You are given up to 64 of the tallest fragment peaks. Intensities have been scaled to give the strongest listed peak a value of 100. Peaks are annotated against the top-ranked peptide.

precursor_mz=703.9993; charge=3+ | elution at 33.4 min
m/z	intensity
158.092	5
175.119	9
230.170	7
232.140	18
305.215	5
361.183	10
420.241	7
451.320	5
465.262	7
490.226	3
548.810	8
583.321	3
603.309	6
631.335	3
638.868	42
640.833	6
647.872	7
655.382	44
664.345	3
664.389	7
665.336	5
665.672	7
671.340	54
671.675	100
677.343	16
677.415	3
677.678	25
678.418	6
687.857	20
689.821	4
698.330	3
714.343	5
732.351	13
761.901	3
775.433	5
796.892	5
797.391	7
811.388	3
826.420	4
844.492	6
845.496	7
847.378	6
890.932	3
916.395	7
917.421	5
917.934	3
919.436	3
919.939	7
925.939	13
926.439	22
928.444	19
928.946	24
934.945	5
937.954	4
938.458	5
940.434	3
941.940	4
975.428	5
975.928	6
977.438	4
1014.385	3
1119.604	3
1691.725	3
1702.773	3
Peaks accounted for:
  175.119 y1 +R
  232.140 y2 +G
  361.183 y3 +E
  490.226 y4 +E
  603.309 y5 +L
  732.351 y6 +E
  847.378 y7 +D
  1014.385 y8 +S(+79.97)
  420.241 b1 +(+304.21)-D
  548.810 b4 2+ +K(+304.21)ED
  689.821 b6 2+ +S(+79.97)D
  158.092 y1-NH3
  714.343 y6-H2O
  916.395 y8-H3PO4
  796.892 y11-H3PO4 2+
  583.321 b5-H3PO4 2+
  640.833 b6-H3PO4 2+
  761.901 b8-H3PO4 2+
  826.420 b9-H3PO4 2+
  890.932 b10-H3PO4 2+
  671.340 prec-H3PO4 3+
  305.215 tag ion
  671.675 prec-H3PO4 3+ 13C
  797.391 y11-H3PO4 2+ 13C
Proposed sequence: (+304.21)-DK(+304.21)EDS(+79.97)DELEEGR 99%
Formula: C71[13C]14H139N18[15N]4O37P; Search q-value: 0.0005; Protein match: REST corepressor 2 (RCOR2, Q8IZ40); Measured neutral mass: 2108.976 Da

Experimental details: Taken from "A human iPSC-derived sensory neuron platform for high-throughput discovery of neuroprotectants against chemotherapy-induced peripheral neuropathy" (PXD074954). The biological material was derived from Homo sapiens. Sample conditions: run type: fraction series; extract: Fe-NTA phosphopeptide enrichment; fraction: 19. The digest was prepared with trypsin. Acquired on Orbitrap Ascend with HCD.